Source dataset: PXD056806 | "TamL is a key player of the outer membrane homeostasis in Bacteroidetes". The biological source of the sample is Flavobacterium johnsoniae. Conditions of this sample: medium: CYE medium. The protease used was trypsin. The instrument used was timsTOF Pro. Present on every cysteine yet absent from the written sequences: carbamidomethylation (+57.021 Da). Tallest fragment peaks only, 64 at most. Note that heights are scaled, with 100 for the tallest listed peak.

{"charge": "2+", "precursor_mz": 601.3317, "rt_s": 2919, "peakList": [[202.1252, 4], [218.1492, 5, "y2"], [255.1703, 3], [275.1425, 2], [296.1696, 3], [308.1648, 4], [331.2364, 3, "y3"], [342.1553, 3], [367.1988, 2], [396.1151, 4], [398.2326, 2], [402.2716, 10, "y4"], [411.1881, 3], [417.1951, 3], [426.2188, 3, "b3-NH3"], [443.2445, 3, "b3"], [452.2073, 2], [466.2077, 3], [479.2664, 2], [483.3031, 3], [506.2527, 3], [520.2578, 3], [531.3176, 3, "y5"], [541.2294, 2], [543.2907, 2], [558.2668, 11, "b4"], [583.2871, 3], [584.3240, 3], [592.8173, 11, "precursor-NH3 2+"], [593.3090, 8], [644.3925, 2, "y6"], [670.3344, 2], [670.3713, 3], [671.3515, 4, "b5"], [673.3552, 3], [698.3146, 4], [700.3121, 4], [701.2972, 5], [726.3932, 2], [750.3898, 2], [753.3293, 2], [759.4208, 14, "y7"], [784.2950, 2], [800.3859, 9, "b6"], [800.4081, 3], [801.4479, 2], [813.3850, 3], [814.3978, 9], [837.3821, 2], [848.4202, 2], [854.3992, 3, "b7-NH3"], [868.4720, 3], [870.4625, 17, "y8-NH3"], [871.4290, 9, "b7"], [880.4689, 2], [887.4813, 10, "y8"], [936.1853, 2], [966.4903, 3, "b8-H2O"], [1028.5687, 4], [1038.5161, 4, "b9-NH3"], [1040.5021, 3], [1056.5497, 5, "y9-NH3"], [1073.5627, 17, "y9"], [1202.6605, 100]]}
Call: KWQDIEALAK (99%)
Elemental formula: C55H88N14O16 | Explained intensity: 38% | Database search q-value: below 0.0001 | Source protein: Xaa-Pro aminopeptidase (SAMN05444388_103261, A0A1M5KY96) | Neutral mass: 1200.649 Da